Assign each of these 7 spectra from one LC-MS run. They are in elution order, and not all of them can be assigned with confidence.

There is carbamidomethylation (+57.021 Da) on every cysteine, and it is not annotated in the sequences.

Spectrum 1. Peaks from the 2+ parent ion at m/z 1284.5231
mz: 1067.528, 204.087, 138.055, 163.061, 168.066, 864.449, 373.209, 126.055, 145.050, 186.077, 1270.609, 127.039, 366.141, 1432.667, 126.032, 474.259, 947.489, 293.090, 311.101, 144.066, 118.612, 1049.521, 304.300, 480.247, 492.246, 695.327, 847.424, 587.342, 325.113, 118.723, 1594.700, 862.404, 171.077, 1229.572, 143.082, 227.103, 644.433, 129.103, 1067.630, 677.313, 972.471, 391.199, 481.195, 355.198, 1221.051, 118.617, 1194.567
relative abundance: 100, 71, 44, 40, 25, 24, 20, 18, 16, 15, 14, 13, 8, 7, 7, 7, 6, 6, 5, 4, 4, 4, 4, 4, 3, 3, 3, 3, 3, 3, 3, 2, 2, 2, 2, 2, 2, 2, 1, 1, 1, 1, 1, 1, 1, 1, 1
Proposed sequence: YN[+1702.5813]ITPEK with an M+1 precursor
Certainty: 90%
Bonds covered: 3 of 6 | Measured neutral mass: 2567.032 Da (M+1 peak)
Labelled peaks:
* 1067.528 = Y1
* 204.087 = oxonium HexNAc
* 138.055 = oxonium HexNAc fragment
* 168.066 = oxonium HexNAc-2H2O
* 864.449 = Y0
* 373.209 = y3
* 186.077 = oxonium HexNAc-H2O
* 1270.609 = Y2
* 366.141 = oxonium HexHexNAc
* 1432.667 = Y3
* 474.259 = y4
* 144.066 = oxonium HexNAc fragment
* 492.246 = b4
* 587.342 = y5
* 227.103 = internal PE
* 129.103 = y1-H2O
* 391.199 = b3
* 355.198 = y3-H2O

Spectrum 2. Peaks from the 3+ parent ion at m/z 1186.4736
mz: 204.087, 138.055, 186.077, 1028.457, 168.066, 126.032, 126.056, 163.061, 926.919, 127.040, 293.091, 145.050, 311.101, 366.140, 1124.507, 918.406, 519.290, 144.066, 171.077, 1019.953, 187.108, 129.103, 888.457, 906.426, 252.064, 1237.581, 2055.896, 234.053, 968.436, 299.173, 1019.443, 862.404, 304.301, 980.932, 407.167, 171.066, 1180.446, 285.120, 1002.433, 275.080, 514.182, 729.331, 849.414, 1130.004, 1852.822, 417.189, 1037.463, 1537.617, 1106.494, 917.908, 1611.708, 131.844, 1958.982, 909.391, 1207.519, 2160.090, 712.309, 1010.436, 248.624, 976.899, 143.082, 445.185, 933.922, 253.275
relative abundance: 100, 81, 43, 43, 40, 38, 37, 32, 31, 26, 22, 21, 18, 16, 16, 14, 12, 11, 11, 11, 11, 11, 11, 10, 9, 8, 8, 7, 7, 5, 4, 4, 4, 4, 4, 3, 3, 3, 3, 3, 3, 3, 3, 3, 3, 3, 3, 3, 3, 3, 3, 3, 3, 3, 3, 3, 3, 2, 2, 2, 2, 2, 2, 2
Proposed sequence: YSGHGN[+1702.5813]LSMGNTDTGSVR with an M+2 precursor
Certainty: 90%
Bonds covered: 7 of 17 | Measured neutral mass: 3556.399 Da (M+2 peak)
Labelled peaks:
* 204.087 = oxonium HexNAc
* 138.055 = oxonium HexNAc fragment
* 186.077 = oxonium HexNAc-H2O
* 1028.457 = Y1^2
* 168.066 = oxonium HexNAc-2H2O
* 926.919 = Y0^2
* 366.140 = oxonium HexHexNAc
* 1124.507 = y11
* 519.290 = y5
* 144.066 = oxonium HexNAc fragment
* 187.108 = internal SV
* 906.426 = y9
* 1237.581 = y12
* 2055.896 = Y1
* 1019.443 = y10-H2O
* 729.331 = b7
* 849.414 = y8
* 1130.004 = Y2^2
* 1852.822 = Y0
* 417.189 = a4
* 1037.463 = y10
* 1106.494 = y11-H2O
* 712.309 = b7-NH3
* 445.185 = b4

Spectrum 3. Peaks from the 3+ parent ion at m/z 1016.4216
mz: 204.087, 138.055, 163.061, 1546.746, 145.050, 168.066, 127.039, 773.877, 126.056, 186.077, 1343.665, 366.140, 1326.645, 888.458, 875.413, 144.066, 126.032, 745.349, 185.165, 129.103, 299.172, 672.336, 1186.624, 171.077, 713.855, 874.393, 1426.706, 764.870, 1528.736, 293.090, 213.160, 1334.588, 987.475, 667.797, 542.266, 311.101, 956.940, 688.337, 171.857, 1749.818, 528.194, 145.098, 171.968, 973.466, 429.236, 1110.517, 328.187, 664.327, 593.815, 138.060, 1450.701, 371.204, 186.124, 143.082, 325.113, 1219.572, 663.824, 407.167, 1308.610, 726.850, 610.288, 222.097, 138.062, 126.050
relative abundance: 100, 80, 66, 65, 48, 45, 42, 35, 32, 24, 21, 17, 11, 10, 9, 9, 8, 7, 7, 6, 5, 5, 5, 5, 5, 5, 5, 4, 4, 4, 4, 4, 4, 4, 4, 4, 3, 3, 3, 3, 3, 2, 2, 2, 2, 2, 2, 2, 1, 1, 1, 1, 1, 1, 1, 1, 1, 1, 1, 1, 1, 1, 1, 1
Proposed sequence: LVDTMLEGN[+1702.5813]HSK with an M+1 precursor
Certainty: 90%
Bonds covered: 6 of 11 | Measured neutral mass: 3046.243 Da (M+1 peak)
Labelled peaks:
* 204.087 = oxonium HexNAc
* 138.055 = oxonium HexNAc fragment
* 1546.746 = Y1
* 168.066 = oxonium HexNAc-2H2O
* 773.877 = Y1^2
* 186.077 = oxonium HexNAc-H2O
* 1343.665 = Y0
* 366.140 = oxonium HexHexNAc
* 875.413 = Y2^2
* 144.066 = oxonium HexNAc fragment
* 185.165 = a2
* 129.103 = y1-H2O
* 672.336 = Y0^2
* 213.160 = b2
* 542.266 = y5
* 1749.818 = Y2
* 528.194 = oxonium Hex2HexNAc
* 973.466 = b9
* 429.236 = b4
* 1110.517 = b10
* 328.187 = b3
* 371.204 = y3

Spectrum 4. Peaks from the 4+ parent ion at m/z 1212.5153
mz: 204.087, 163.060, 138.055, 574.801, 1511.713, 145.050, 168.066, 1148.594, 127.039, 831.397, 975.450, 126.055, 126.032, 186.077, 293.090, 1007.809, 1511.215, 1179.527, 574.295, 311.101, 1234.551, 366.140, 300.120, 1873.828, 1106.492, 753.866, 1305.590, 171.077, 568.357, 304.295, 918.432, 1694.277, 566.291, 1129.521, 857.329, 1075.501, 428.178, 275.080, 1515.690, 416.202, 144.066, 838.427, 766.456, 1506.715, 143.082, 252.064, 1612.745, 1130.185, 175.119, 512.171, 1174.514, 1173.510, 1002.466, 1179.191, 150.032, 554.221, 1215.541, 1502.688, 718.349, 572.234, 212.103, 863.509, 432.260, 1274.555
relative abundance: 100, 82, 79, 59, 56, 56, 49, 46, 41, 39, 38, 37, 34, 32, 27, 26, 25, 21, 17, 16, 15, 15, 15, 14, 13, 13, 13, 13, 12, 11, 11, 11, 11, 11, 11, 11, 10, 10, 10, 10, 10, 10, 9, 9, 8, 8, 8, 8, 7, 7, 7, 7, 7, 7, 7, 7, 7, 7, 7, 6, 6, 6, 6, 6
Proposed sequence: unidentified
Measured neutral mass: 4846.032 Da

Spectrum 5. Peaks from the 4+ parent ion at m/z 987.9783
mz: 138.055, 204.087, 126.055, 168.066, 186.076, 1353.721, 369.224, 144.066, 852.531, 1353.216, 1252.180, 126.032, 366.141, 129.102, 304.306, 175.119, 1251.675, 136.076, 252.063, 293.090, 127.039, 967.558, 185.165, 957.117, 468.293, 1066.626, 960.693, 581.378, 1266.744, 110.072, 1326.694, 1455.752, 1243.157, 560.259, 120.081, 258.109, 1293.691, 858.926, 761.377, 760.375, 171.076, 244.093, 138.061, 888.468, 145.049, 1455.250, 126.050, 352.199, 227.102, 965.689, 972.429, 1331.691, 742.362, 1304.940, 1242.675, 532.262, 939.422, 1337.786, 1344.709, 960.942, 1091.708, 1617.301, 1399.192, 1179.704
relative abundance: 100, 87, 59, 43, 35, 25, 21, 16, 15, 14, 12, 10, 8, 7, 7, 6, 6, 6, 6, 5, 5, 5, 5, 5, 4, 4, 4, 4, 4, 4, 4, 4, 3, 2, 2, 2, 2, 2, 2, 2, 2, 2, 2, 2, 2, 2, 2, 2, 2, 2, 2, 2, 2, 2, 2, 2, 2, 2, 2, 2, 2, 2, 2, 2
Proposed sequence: HGDHLTVKYNASLVDGTLLVPPR plus an N-glycan near 1445 Da; its composition is open, taking the precursor as the M+2 isotope peak
Certainty: 90%
Measured neutral mass: 3947.884 Da
Labelled peaks:
* 138.055 = oxonium HexNAc fragment
* 204.087 = oxonium HexNAc
* 168.066 = oxonium HexNAc-2H2O
* 186.076 = oxonium HexNAc-H2O
* 1353.721 = Y1^2 13C
* 369.224 = y3
* 144.066 = oxonium HexNAc fragment
* 852.531 = y8
* 1353.216 = Y1^2
* 1252.180 = Y0^2 13C
* 366.141 = oxonium HexHexNAc
* 175.119 = y1
* 1251.675 = Y0^2
* 136.076 = Y immonium
* 967.558 = y9
* 468.293 = y4
* 1066.626 = y10
* 581.378 = y5
* 1266.744 = y12
* 110.072 = H immonium
* 560.259 = b5
* 760.375 = b7
* 888.468 = b8
* 352.199 = y3-NH3
* 742.362 = b7-H2O
* 532.262 = a5
* 1337.786 = y13
* 1179.704 = y11

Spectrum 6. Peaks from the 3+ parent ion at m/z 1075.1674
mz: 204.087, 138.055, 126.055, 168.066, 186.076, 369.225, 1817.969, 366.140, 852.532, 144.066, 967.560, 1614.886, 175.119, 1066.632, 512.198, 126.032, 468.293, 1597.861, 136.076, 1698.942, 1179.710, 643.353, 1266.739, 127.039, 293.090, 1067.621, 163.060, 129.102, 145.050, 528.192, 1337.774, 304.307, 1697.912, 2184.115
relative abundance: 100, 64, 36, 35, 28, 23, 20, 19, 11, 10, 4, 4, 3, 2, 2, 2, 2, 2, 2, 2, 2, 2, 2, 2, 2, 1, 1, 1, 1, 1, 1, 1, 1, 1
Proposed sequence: YN[+1606.5867]ASLVDGTLLVPPR with an M+2 precursor
Certainty: 90%
Bonds covered: 9 of 14 | Measured neutral mass: 3222.480 Da (M+2 peak)
Labelled peaks:
* 204.087 = oxonium HexNAc
* 138.055 = oxonium HexNAc fragment
* 168.066 = oxonium HexNAc-2H2O
* 186.076 = oxonium HexNAc-H2O
* 369.225 = y3
* 1817.969 = Y1
* 366.140 = oxonium HexHexNAc
* 852.532 = y8
* 144.066 = oxonium HexNAc fragment
* 967.560 = y9
* 1614.886 = Y0
* 175.119 = y1
* 1066.632 = y10
* 512.198 = oxonium HexHexNAcFuc
* 468.293 = y4
* 136.076 = Y immonium
* 1179.710 = y11
* 1266.739 = y12
* 528.192 = oxonium Hex2HexNAc
* 1337.774 = y13

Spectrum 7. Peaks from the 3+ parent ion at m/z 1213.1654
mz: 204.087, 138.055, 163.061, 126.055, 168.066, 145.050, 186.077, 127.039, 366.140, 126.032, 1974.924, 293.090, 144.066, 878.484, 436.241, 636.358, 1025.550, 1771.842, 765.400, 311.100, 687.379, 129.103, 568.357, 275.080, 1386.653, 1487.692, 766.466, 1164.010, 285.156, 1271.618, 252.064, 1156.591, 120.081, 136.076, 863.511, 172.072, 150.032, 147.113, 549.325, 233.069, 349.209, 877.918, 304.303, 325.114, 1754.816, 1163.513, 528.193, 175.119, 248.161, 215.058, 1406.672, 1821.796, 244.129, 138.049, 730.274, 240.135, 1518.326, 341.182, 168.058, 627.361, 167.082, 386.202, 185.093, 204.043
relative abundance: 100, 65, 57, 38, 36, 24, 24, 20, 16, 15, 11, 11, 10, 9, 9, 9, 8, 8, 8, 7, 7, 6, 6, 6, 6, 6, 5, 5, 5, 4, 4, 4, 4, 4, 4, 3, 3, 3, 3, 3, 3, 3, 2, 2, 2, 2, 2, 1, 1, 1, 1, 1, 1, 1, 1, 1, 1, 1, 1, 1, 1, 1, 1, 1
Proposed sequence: GN[+1864.6342]LTDDMFLESISTTK with an M+1 precursor
Certainty: 90%
Bonds covered: 14 of 15 | Measured neutral mass: 3636.474 Da (M+1 peak)
Labelled peaks:
* 204.087 = oxonium HexNAc
* 138.055 = oxonium HexNAc fragment
* 168.066 = oxonium HexNAc-2H2O
* 186.077 = oxonium HexNAc-H2O
* 366.140 = oxonium HexHexNAc
* 1974.924 = Y1
* 144.066 = oxonium HexNAc fragment
* 878.484 = y8
* 436.241 = y4
* 636.358 = y6
* 1025.550 = y9
* 1771.842 = Y0
* 765.400 = y7
* 129.103 = y1-H2O
* 1386.653 = y12
* 1487.692 = y13
* 285.156 = b3
* 1271.618 = y11
* 1156.591 = y10
* 120.081 = F immonium
* 172.072 = b2
* 147.113 = y1
* 549.325 = y5
* 349.209 = y3
* 528.193 = oxonium Hex2HexNAc
* 248.161 = y2
* 730.274 = b7-NH3
* 386.202 = b4

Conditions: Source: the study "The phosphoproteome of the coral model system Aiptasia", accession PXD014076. The sample derives from Exaiptasia diaphana. The protease used was trypsin. The method of fragmentation was HCD.